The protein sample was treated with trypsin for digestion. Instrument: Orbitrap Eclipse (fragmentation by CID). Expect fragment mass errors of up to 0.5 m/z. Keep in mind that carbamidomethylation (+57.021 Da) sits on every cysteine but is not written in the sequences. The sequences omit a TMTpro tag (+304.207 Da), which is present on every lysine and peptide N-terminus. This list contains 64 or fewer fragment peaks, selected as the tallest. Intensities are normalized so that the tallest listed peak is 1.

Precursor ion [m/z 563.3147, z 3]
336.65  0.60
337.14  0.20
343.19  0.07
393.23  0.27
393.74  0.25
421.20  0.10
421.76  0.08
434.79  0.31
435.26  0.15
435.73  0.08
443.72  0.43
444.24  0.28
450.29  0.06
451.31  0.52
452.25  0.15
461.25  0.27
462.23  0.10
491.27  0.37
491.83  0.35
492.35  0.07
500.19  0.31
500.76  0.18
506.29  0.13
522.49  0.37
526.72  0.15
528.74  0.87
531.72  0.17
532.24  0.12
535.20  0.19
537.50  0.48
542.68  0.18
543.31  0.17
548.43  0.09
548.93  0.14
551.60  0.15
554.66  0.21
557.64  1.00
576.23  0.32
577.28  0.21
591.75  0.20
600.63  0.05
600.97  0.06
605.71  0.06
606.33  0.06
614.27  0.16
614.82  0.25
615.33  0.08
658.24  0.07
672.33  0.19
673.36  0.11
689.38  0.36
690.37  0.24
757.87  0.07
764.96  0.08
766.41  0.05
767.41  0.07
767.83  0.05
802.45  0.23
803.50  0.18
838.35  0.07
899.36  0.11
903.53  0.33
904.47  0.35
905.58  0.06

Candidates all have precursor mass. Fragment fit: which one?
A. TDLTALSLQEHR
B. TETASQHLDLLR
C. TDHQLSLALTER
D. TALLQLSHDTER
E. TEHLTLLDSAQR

E.

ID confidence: 99%
Marked peaks: 336.65 is b(3)(2+); 443.72 is b(5)(2+); 461.25 is y(4); 462.23 is y(4) 13C; 491.27 is b(6)-18(2+); 500.19 is b(6)(2+); 557.64 is precursor-18(3+); 576.23 is y(5); 614.82 is b(8)(2+); 672.33 is b(3); 689.38 is y(6); 767.41 is b(4)-18; 802.45 is y(7); 903.53 is y(8)